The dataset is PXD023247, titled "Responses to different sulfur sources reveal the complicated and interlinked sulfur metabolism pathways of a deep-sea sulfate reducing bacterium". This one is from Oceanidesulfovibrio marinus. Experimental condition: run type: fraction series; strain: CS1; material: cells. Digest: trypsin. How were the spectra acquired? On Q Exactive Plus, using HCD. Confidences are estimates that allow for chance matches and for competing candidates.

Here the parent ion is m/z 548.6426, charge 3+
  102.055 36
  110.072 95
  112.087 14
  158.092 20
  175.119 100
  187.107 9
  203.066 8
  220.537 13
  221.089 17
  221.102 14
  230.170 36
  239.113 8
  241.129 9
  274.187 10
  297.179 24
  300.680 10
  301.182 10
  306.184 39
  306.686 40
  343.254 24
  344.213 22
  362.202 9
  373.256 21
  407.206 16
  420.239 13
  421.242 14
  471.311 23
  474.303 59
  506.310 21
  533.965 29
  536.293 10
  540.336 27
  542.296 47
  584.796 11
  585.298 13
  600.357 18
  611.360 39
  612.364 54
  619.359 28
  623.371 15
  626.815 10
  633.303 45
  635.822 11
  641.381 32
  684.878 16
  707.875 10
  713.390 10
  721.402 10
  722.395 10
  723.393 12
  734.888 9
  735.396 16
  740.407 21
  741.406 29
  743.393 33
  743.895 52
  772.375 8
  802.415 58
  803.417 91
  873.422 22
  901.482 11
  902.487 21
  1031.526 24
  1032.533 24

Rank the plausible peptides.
{"[TMT6plex]-GGPVTITRPEMTR": "99%"}

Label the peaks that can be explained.
y1 175.119; y3 407.206; y5 633.303; b2 344.213; b4 540.336; b5 641.381; b8(2+) 506.310; b10(2+) 619.359; b11(2+) 684.878; b12(2+) 735.396; y1-NH3 158.092; y6-NH3 772.375; y7-NH3 873.422; b5-H2O 623.371; imm. E 102.055; imm. R-NH3 112.087; tag ion 230.170

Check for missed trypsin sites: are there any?
None present.